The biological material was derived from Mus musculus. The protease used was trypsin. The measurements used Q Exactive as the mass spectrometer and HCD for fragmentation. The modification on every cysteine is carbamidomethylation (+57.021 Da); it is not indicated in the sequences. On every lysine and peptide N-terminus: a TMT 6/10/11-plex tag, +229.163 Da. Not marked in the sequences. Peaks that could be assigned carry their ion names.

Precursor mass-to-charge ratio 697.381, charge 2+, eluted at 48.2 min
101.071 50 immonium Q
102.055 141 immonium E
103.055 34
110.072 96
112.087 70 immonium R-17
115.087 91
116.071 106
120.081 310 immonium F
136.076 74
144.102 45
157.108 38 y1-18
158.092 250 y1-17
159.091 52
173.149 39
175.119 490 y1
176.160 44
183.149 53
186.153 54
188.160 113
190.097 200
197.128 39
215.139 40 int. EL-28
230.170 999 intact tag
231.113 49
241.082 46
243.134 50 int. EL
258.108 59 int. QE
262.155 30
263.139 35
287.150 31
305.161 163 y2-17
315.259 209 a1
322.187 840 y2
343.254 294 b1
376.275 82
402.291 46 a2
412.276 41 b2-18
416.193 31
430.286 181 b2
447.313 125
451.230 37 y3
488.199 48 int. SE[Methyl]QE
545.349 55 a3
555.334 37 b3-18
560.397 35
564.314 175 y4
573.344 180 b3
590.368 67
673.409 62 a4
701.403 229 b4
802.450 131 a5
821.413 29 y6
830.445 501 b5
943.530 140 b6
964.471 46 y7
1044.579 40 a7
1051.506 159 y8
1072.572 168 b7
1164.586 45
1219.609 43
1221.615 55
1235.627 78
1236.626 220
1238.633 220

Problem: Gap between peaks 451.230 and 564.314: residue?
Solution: Taking the difference yields 113.084, in agreement with leucine or isoleucine (L/I), residue mass 113.084.

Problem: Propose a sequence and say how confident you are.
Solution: LSE[Methyl]QELEFR
Assignment confidence: 90%

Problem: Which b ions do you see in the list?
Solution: b1, b2, b3, b4, b5, b6 and b7.